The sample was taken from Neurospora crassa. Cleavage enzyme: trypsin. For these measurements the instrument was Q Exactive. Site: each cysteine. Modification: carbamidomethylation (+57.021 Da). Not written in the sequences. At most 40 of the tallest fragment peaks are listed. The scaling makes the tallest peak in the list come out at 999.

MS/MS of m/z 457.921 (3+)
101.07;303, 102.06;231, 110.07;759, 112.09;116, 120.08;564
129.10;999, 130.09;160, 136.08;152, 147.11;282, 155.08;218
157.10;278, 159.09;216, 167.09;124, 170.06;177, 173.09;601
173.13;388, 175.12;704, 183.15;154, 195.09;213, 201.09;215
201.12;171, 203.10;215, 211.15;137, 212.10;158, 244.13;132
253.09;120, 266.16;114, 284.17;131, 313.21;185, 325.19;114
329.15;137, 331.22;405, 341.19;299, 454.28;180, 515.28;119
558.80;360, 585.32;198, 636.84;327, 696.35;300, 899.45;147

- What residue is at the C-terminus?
  Residue: arginine (R).

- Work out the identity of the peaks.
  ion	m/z
H immonium	110.07
R-NH3 immonium	112.09
F immonium	120.08
a2	129.10
b2	157.10
int. SI-CO	173.13
y1	175.12
int. SI	201.12
int. GVS	244.13
int. HD	253.09
y2-H2O	313.21
b4-H2O	325.19
y2	331.22
y8²⁺	515.28
y9²⁺	558.80
y11²⁺	636.84
y7-NH3	899.45

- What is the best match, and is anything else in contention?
  1) VGVSISFVHDRR: very high

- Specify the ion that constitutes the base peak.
  The ion at m/z 129.10 is a2, corresponding to the first 2 residues (VG), charge 1+, minus CO.

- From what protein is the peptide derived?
  ATP-dependent RNA helicase dbp-5 (dbp-5, Q8X0X2), residues 419 to 430.

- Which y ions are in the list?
  y1, y2, y8, y9 and y11.